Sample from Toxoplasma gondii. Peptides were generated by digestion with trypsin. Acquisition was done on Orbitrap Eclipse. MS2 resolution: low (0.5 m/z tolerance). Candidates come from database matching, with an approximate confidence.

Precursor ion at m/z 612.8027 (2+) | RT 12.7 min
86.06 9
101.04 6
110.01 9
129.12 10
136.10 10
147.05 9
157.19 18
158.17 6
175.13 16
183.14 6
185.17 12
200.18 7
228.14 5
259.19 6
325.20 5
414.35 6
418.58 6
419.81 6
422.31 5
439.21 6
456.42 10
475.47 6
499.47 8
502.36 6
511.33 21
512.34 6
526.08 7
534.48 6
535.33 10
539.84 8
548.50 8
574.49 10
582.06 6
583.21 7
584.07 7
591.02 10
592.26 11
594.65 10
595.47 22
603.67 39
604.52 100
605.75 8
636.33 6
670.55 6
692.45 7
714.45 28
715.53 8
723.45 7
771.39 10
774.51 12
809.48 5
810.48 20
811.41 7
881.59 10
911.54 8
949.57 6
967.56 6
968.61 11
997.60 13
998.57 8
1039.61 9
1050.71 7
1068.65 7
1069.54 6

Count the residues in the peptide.
Length: 11 residues.

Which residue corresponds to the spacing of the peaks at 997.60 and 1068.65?
gap=71.05; residue=alanine (A); residue mass=71.04

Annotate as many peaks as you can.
{"175.13": "y1 +R", "439.21": "y3 +YT", "714.45": "y6 +TSS", "997.60": "y9 +PAD", "499.47": "y9^2", "1068.65": "y10 +A", "228.14": "b2 +RA", "325.20": "b3 +P", "511.33": "b5 +AD", "949.57": "b9", "157.19": "y1-H2O", "259.19": "y2-NH3", "422.31": "y3-NH3", "129.12": "a1", "200.18": "a2", "595.47": "b6-NH3 or y5-H2O", "603.67": "p-H2O^2", "136.10": "Imm-Y", "512.34": "b5+i", "715.53": "y6+i", "998.57": "y9+i", "1069.54": "y10+i"}

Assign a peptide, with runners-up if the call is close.
RAPADTSSYTR - 99%

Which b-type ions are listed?
b2, b3, b5 and b9.

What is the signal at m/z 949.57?
m/z 949.57 is due to b9, that is, the first 9 residues (RAPADTSSY), charge 1+.

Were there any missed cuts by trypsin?
1; cleavage was missed after R1.

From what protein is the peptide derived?
Glutaredoxin domain-containing protein (TGME49_247580, S8G0B0), residues 64 to 74.